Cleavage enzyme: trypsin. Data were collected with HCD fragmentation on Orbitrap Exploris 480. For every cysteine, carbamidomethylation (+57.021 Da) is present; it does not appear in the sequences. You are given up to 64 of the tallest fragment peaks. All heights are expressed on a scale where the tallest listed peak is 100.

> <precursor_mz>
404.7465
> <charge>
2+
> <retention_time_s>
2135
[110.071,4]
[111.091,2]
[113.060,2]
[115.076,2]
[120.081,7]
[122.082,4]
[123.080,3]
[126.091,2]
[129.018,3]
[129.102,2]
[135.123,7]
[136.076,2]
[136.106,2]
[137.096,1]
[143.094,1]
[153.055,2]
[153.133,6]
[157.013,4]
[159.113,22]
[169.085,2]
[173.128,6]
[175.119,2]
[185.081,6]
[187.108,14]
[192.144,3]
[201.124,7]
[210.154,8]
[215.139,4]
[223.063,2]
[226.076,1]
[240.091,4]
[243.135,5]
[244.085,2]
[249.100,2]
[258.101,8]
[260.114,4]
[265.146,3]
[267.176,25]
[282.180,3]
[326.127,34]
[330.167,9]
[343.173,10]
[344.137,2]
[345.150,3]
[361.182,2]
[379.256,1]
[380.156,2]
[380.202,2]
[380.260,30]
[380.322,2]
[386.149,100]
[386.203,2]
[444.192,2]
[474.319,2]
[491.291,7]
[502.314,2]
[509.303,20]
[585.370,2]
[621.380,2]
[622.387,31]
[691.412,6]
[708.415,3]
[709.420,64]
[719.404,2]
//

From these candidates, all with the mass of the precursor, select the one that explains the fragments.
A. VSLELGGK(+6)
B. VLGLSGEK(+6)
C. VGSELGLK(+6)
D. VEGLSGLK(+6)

Answer: A
For the b and y ions, the match counts are 8 for A, 3 for B, 2 for C and 2 for D.

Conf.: secure
What each peak is:
  135.12 y1-H2O
  136.11 y1-NH3
  153.13 y1
  159.11 a2
  173.13 internal-SL-CO
  187.11 b2
  192.14 y2-H2O
  201.12 internal-SL
  210.15 y2
  215.14 internal-LE-CO
  243.14 internal-LE
  267.18 y3
  282.18 b3-H2O
  330.17 internal-SLE
  380.26 y4
  491.29 y5-H2O
  509.30 y5
  622.39 y6
  691.41 y7-H2O
  709.42 y7